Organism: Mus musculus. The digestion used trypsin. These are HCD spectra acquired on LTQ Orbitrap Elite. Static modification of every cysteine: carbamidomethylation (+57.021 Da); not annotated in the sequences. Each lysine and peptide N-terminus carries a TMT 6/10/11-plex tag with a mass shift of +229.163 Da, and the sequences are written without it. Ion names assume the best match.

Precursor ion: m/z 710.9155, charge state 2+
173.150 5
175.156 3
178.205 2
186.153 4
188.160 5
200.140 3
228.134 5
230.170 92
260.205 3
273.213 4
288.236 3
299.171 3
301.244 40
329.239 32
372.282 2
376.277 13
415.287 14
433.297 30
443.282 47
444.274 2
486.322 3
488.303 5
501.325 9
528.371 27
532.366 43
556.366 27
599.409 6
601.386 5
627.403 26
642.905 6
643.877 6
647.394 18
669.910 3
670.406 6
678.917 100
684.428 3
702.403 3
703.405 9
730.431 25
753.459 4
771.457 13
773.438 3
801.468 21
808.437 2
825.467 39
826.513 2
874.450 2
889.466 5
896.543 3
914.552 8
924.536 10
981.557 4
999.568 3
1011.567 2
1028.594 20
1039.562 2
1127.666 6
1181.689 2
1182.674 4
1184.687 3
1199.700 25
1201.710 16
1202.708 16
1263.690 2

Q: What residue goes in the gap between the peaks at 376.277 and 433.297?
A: The gap comes to 57.020. The residue that fits is glycine (G), residue mass 57.021.

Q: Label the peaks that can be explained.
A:
376.277: y1
433.297: y2
532.366: y3
647.394: y4
329.239: b1
443.282: b2
556.366: b3
627.403: b4
889.466: b6
730.431: y5-64
801.468: y6-64
914.552: y7-64
1028.594: y8-64
825.467: b6-64
924.536: b7-64
981.557: b8-64
301.244: a1
415.287: a2
528.371: a3
599.409: a4
678.917: precursor-64^2
702.403: precursor-17^2
299.171: int(NLA)
230.170: intact tag

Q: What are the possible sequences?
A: VNLAM[+15.9949]DVGK
Assignment confidence: 99%

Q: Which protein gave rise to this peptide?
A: Pyruvate kinase PKM (Pkm, P52480), residues 490 to 498.